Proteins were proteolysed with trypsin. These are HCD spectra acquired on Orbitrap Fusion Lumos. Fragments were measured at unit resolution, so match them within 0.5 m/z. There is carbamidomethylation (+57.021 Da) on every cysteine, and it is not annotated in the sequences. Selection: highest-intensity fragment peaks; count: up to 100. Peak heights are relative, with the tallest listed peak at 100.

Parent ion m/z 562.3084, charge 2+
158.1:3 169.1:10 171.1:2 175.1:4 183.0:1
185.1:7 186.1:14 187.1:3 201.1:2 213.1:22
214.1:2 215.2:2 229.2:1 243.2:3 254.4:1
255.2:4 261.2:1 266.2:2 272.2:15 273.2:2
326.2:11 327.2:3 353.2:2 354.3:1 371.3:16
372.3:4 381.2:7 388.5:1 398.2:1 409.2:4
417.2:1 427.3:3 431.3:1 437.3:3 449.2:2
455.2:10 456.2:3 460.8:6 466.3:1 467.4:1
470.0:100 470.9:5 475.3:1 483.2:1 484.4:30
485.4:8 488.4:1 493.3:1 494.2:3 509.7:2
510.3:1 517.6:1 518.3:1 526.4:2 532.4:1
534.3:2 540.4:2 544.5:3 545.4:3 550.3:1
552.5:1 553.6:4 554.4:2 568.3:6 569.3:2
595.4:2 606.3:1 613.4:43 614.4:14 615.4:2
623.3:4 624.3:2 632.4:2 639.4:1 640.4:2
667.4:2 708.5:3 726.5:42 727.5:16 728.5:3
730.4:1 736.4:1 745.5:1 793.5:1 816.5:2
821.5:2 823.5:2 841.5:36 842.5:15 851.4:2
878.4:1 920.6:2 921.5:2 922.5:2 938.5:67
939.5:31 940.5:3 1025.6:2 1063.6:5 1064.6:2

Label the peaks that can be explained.
ion	m/z
y1	175.1
y2	272.2
y3	371.3
y4	484.4
y5	613.4
y6	726.5
y7	841.5
y8	938.5
y8++	470.0
b2	186.1
y5-H2O	595.4
y6-H2O	708.5
b2-NH3	169.1
b4-NH3	381.2
b5-NH3	494.2
b6-NH3	623.3
y3 13C	372.3
y4 13C	485.4
y5 13C	614.4
b6-NH3 13C	624.3
y6 13C	727.5
y7 13C	842.5
y8 13C	939.5

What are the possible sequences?
#1 ANPDLEIVPR 99%

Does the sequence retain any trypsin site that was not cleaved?
Zero.

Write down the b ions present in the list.
b2.

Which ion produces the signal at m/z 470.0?
Peak at m/z 470.0, assigned y8++: the last 8 residues (PDLEIVPR), charge 2+.

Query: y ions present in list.
y1, y2, y3, y4, y5, y6, y7 and y8.